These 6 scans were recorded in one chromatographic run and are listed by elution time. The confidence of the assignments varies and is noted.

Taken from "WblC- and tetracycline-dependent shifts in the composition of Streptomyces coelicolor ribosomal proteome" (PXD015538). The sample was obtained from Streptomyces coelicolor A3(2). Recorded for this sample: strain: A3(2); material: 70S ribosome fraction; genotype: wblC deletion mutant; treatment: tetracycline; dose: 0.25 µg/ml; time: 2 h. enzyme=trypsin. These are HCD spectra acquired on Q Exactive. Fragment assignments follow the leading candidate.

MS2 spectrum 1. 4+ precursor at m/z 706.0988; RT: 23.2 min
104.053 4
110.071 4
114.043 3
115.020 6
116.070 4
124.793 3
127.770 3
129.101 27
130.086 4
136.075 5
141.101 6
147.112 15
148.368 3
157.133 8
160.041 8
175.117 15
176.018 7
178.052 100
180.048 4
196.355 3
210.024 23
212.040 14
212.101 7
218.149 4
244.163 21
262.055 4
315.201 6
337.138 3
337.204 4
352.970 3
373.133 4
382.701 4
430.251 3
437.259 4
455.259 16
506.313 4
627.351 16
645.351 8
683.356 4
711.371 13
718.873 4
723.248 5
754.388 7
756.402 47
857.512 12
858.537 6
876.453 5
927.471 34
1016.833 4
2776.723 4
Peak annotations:
147.112: y1
218.149: y2
315.201: y3
683.356: y14++
718.873: y15++
754.388: y16++
711.371: b7
129.101: y1-H2O
130.086: y1-NH3
382.701: b8-H2O++
Matches:
  RVSAPAEAGDSEAAAAPEPARAAESAAPAK with an M+2 precursor: 60%
  other: 40%

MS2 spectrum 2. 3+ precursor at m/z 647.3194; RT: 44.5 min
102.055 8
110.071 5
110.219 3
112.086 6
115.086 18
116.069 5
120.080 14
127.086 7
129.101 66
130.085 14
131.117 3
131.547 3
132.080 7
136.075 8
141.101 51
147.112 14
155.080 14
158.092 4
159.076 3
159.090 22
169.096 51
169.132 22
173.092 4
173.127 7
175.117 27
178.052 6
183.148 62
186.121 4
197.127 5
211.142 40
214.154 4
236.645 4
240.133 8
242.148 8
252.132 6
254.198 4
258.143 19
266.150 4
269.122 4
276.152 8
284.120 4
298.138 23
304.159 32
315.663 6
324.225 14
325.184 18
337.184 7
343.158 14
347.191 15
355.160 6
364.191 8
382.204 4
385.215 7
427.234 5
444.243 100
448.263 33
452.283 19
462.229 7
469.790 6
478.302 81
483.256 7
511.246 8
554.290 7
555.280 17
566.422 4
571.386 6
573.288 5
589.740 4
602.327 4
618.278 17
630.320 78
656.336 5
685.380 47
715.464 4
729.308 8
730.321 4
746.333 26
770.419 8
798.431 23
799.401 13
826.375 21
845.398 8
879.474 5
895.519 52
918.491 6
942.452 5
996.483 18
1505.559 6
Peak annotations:
175.117: y1
304.159: y2
618.278: y5
746.333: y6
845.398: y7
942.452: y8
826.375: b7
996.483: b9
158.092: y1-NH3
729.308: y6-NH3
102.055: imm E
112.086: imm R-NH3
159.090: imm W
Matches:
  WGVRDPDLGPVQAQDER with an M+2 precursor: 90%
Modifications: none | Intensity explained: 14% | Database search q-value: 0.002

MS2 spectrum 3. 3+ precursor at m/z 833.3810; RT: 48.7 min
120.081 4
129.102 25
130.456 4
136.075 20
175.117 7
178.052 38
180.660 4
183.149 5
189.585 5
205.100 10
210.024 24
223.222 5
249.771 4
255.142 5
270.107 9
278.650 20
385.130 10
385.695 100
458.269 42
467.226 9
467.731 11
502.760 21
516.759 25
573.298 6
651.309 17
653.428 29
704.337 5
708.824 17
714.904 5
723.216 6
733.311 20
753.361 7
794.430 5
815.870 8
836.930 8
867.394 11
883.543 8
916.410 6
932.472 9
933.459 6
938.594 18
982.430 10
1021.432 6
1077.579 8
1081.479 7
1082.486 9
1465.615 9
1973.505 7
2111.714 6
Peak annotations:
175.117: y1
458.269: y4
573.298: y5
704.337: y6
867.394: y7
982.430: y8
1081.479: y9
1465.615: y13
733.311: y13++
278.650: b5++
385.695: b7++
933.459: b8
467.226: b8++
516.759: b9++
651.309: b12++
708.824: b13++
815.870: b15++
255.142: y2-NH3
753.361: b7-NH3
916.410: b8-NH3
270.107: internal PGD
385.130: internal PGDD
136.075: imm Y
467.731: b8++ isotope
1082.486: y9 isotope
Matches:
  RRGGEVDYVPGDDVDYMDVSPR with an M+1 precursor: 99%
Modifications: none | Intensity explained: 60% | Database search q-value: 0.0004

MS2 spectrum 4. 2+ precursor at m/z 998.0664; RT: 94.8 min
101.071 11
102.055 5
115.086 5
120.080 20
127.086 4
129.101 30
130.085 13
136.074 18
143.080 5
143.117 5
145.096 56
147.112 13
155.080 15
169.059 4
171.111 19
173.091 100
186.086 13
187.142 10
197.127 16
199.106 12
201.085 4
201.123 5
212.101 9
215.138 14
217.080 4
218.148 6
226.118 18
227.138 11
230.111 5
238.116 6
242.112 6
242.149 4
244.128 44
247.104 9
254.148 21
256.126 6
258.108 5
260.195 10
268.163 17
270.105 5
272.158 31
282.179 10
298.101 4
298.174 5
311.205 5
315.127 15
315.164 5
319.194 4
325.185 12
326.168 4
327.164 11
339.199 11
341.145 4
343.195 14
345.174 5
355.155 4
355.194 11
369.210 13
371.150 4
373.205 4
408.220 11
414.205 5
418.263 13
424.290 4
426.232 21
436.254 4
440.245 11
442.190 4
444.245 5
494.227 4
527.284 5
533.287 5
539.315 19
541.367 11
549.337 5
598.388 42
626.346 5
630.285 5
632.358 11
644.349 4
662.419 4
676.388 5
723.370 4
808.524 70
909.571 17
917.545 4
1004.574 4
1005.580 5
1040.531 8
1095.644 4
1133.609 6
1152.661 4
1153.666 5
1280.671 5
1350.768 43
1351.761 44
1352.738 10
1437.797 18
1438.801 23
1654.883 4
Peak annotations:
147.112: y1
260.195: y2
541.367: y5
598.388: y6
808.524: y8
909.571: y9
1095.644: y10
1152.661: y11
1350.768: y13
1437.797: y14
173.091: b2
272.158: b3
343.195: b4
444.245: b5
129.101: y1-H2O
130.085: y1-NH3
155.080: b2-H2O
254.148: b3-H2O
325.185: b4-H2O
426.232: b5-H2O
539.315: b6-H2O
626.346: b7-H2O
145.096: a2
143.117: internal AV-CO
171.111: internal AV
187.142: internal TL-CO
197.127: internal TL-H2O
199.106: internal PT
201.123: internal LS
215.138: internal TL
226.118: internal GPA
238.116: internal PTG-H2O
242.149: internal AVA
256.126: internal PTG
268.163: internal PIG
282.179: internal PAL
298.174: internal LSP
339.199: internal IGPA
369.210: internal TPIG
373.205: internal ATLS
436.254: internal PIGPA
549.337: internal PIGPAL
1153.666: y11 isotope
1351.761: y13 isotope
1438.801: y14 isotope
Matches:
  TAVATLSPTGWTPIGPALLK with an M+1 precursor: 99%
Modifications: none | Intensity explained: 67% | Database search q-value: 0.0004

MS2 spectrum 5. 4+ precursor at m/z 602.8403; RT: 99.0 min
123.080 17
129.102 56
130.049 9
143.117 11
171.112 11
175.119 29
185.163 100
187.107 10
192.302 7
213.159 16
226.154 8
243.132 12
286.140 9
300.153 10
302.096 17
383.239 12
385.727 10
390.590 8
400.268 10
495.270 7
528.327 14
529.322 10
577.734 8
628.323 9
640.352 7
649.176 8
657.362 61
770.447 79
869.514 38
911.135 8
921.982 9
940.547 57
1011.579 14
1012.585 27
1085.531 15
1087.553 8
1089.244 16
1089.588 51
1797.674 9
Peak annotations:
175.119: y1
400.268: y3
528.327: y4
657.362: y5
770.447: y6
385.727: y6++
869.514: y7
940.547: y8
1011.579: y9
213.159: b2
383.239: y3-NH3
640.352: y5-NH3
1089.588: y21-NH3++
185.163: a2
143.117: internal LG-CO
171.112: internal LG
226.154: internal PK
243.132: internal EL
286.140: internal ADV
300.153: internal GEL
302.096: internal DGE
1012.585: y9 isotope
Matches:
  LVDGELGSKVLADVAAVLEQPKR with an M+1 precursor: 90%
Modifications: none | Intensity explained: 74% | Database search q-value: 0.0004

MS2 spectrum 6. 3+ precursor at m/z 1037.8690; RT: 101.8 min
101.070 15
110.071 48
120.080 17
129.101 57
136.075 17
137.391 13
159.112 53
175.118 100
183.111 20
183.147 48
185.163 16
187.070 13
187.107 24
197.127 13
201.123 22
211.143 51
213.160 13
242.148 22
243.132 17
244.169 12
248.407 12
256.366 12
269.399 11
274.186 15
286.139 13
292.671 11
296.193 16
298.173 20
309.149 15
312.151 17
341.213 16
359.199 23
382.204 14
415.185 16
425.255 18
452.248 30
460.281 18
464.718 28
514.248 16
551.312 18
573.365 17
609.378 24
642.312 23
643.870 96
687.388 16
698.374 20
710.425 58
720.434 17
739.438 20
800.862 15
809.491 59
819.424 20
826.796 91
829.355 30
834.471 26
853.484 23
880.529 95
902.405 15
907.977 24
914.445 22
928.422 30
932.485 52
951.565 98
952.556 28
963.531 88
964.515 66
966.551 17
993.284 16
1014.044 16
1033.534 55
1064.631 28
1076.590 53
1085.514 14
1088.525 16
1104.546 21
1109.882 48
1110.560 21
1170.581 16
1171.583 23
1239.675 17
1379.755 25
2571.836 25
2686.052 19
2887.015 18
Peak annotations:
175.118: y1
425.255: y3
609.378: y5
710.425: y6
809.491: y7
880.529: y8
951.565: y9
1379.755: y13
698.374: b6
914.445: b8
382.204: b3-NH3
800.862: b16-H2O++
242.148: internal AAV
286.139: internal VDA
110.071: imm H
Matches:
  ERLDALTDSTSVDAGSLADELAAVTALLHR with an M+1 precursor: 90%
Modifications: none | Intensity explained: 26% | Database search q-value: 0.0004